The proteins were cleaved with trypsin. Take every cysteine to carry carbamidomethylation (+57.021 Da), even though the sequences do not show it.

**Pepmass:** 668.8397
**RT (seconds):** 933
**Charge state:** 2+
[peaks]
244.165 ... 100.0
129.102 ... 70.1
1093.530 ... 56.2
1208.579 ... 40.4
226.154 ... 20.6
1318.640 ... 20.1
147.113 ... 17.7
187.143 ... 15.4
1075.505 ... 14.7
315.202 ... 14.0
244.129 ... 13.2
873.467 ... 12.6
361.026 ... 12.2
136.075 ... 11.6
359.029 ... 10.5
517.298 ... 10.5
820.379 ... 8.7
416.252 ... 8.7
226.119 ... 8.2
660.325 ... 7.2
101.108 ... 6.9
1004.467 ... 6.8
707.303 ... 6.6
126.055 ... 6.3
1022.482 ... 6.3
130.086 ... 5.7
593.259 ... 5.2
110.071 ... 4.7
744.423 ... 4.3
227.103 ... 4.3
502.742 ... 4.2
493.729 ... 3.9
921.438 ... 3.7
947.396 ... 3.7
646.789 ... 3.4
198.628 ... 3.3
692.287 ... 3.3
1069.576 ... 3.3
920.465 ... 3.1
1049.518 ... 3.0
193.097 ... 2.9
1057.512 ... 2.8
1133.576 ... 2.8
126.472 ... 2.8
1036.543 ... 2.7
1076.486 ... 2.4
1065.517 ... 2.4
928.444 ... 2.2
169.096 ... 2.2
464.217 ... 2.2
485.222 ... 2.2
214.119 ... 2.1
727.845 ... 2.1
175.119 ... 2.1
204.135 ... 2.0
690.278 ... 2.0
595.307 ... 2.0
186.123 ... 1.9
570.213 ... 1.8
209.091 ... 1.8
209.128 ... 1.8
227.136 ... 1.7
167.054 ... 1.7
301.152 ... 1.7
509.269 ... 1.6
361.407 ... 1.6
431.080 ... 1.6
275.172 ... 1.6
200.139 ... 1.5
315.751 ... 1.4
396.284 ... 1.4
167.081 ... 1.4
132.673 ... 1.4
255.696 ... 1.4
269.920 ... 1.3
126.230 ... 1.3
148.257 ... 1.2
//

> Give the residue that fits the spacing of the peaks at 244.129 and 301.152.
Delta = 57.023; match: glycine (G) (residue mass 57.021).

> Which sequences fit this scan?
KDGYENLTTAPK
Confidence in the match: very strong, 99%

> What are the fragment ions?
147.11,y(1)
244.17,y(2)
315.20,y(3)
416.25,y(4)
517.30,y(5)
744.42,y(7)
873.47,y(8)
1036.54,y(9)
1208.58,y(11)
244.13,b(2)
301.15,b(3)
464.22,b(4)
593.26,b(5)
707.30,b(6)
820.38,b(7)
921.44,b(8)
1022.48,b(9)
1093.53,b(10)
129.10,y(1)-H2O
130.09,y(1)-NH3
226.15,y(2)-H2O
227.14,y(2)-NH3
226.12,b(2)-H2O
227.10,b(2)-NH3
690.28,b(6)-NH3
1004.47,b(9)-H2O
502.74,b(9)-H2O^2
1075.51,b(10)-H2O
1076.49,b(10)-NH3
101.11,a(1)
1065.52,a(10)
660.33,precursor-NH3^2
169.10,int AP
136.08,imm(Y)

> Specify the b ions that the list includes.
b2, b3, b4, b5, b6, b7, b8, b9 and b10.

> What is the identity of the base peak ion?
The ion y(2) accounts for m/z 244.165: the last 2 residues (PK), charge 1+.

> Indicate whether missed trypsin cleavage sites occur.
1, namely after K1.